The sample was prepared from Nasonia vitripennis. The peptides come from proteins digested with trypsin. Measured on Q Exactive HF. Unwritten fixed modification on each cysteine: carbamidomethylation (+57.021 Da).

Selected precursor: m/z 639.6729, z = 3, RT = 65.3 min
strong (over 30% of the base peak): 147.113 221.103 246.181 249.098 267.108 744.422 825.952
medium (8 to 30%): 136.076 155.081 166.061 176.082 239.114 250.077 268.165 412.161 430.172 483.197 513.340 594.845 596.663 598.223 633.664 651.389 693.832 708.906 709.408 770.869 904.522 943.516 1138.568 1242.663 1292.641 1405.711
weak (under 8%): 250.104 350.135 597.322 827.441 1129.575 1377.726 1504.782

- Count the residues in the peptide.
  Residues: 17.

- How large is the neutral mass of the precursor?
  A neutral mass of 1915.997 Da follows from (m/z − 1.00728) × 3.

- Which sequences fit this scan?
    EHYADLAGRPFFPGLVK | secure, 99%

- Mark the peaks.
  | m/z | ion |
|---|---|
| 136.076 | immonium Y |
| 147.113 | y1 |
| 155.081 | int. PG |
| 239.114 | a2 |
| 246.181 | y2 |
| 249.098 | b2-18 |
| 267.108 | b2 |
| 268.165 | int. PGL |
| 350.135 | int. YAD |
| 412.161 | b3-18 |
| 430.172 | b3 |
| 483.197 | b4-18 |
| 513.340 | y5 |
| 594.845 | y11^2 |
| 598.223 | b5-18 |
| 633.664 | p-18^3 |
| 651.389 | y12^2 |
| 693.832 | b12-18^2 |
| 708.906 | y13^2 |
| 709.408 | y13^2 M+1 |
| 744.422 | y14^2 |
| 770.869 | b14-18^2 |
| 825.952 | y15^2 |
| 904.522 | y8 |

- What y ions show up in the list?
  y1, y2, y5, y8, y11, y12, y13, y14 and y15.